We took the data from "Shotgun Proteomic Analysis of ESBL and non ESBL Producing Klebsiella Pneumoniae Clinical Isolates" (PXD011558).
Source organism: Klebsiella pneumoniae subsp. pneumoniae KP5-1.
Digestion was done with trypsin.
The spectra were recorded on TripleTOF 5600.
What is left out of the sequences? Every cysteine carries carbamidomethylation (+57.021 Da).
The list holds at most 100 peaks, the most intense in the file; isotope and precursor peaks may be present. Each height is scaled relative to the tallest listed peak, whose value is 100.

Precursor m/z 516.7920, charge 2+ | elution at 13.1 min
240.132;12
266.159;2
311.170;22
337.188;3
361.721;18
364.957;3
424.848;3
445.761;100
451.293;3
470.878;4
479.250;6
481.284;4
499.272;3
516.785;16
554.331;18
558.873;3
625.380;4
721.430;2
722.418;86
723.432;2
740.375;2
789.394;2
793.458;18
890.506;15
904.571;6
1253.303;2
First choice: AAPAPAPAAAPK, probability 0.99
PTMs: none; Molecular formula: C47H77N13O13; Matched intensity: 86%; Bonds covered: 7 of 11; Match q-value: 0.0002; Precursor neutral mass: 1031.569 Da
Peak annotations:
240.132: b3
311.170: b4
337.188: internal APAP
361.721: y8 2+
445.761: y10 2+
479.250: b6
481.284: y11 2+
554.331: y6
625.380: y7
722.418: y8
723.432: y8 M+1
789.394: b10
793.458: y9
890.506: y10